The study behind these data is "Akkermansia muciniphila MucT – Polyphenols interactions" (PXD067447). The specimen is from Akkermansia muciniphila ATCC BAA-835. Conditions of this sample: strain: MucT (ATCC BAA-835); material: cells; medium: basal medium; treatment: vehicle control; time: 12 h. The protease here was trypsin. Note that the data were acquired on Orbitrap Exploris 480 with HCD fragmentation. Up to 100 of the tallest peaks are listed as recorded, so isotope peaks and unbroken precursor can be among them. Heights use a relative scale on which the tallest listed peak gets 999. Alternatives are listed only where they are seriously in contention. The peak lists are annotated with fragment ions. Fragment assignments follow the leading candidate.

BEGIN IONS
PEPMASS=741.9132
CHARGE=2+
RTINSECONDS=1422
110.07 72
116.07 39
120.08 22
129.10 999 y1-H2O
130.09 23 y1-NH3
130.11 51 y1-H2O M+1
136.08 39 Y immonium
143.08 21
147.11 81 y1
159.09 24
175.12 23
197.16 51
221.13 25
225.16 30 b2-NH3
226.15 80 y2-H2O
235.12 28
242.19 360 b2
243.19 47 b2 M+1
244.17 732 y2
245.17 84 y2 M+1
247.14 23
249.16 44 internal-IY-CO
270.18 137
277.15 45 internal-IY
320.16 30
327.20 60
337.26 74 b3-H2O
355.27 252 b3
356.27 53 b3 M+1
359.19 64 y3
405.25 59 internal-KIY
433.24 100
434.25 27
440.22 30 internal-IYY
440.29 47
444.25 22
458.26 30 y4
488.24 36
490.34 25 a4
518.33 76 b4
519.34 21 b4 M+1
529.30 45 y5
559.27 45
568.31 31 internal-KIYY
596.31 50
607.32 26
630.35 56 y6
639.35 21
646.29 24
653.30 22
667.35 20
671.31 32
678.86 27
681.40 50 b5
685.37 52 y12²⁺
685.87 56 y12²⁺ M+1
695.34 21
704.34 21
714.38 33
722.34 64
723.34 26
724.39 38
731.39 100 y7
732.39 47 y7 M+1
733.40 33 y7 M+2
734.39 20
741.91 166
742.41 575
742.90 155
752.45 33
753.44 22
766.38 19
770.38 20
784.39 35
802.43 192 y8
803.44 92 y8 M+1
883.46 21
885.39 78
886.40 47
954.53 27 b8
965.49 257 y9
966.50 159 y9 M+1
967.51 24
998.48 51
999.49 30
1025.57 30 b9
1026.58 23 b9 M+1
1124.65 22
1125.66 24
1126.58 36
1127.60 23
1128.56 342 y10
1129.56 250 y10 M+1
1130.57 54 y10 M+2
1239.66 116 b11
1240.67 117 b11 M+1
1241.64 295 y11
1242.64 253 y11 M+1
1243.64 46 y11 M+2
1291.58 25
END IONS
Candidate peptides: {"LKIYYATTAVDPK": "99%"}
Formula: C70H111N15O20
Mass error: -0.8 ppm
Share of listed intensity explained: 69%
Bond coverage: 12 of 12
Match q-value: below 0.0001
From protein: GTPase Der (der, B2UMV5)
Organism: Akkermansia muciniphila
Observed mass: 1481.812 Da
Order not shown by the fragments: none